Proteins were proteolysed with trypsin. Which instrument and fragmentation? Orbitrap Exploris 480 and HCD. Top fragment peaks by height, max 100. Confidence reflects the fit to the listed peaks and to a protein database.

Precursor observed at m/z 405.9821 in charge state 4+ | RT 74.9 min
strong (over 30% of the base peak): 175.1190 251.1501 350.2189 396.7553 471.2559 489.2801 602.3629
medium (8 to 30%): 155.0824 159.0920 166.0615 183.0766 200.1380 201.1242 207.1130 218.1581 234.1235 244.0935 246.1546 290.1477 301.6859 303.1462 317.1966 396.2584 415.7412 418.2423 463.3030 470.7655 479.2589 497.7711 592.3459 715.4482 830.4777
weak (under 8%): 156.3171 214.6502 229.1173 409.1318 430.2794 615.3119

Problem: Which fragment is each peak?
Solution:
y4	489.2801
b3	350.2189
b2	251.1501
y5	602.3629
y8-NH3++	471.2559
y1	175.1190
DL-CO internal	201.1242
y7++	415.7412
y3	418.2423
y8-H2O++	470.7655
b4	463.3030
b5	592.3459
y7	830.4777
y2	290.1477
QD internal	244.0935
y5++	301.6859
y6	715.4482
AK internal	200.1380
HVLE internal	479.2589
DL internal	229.1173

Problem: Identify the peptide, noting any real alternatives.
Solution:
- IHVLEAQDLIAKDR [confident]

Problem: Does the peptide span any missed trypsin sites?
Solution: 1 (after K12).